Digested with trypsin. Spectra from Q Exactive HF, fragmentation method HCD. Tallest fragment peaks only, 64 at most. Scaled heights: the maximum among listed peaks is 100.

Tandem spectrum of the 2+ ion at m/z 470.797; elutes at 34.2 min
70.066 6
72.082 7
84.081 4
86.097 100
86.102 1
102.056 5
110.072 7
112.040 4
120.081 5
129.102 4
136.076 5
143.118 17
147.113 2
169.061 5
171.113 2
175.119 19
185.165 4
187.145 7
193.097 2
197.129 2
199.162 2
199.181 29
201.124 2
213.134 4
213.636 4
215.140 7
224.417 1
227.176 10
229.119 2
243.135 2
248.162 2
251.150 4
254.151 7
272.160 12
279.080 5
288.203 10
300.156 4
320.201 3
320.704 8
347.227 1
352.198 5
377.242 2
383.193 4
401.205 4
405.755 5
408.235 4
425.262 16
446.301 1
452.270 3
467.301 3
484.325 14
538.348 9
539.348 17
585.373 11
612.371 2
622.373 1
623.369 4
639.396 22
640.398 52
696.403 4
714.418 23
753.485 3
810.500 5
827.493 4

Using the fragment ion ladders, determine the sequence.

A neutral mass of 939.579 Da follows from the precursor at m/z 470.797 with charge 2+.

y ladder from the C-terminus, baseline water + proton = 19.018:
y1 175.119: +156.101 = R
y2 288.203: +113.084 = L/I
y4 484.325: +196.122 = a mass that would fit P + V
y5 585.373: +101.048 = T
y6 714.418: +129.045 = E
y7 827.493: +113.075 = L/I
Subtracting the last y ion from MH+: 113.09 = L/I

So far the sequence reads LLET[196.122 Da]LR, with masses in place of the unread parts. L = Leu or Ile.

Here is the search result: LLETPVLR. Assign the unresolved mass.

196.122: PV, 196.121 by calculation
Its calculated mass is 939.575 Da, and the precursor gives 939.579.

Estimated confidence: 99%
Fragment ions: y1 175.119, y2 288.203, y4 484.325, y5 585.373, y6 714.418, y7 827.493, b2 227.176, y4-NH3 467.301, y6-H2O 696.403, a2 199.181, internal PV 197.129, internal LE-CO 215.140, internal LE 243.135, immonium P 70.066, immonium V 72.082, immonium L/I 86.097, immonium E 102.056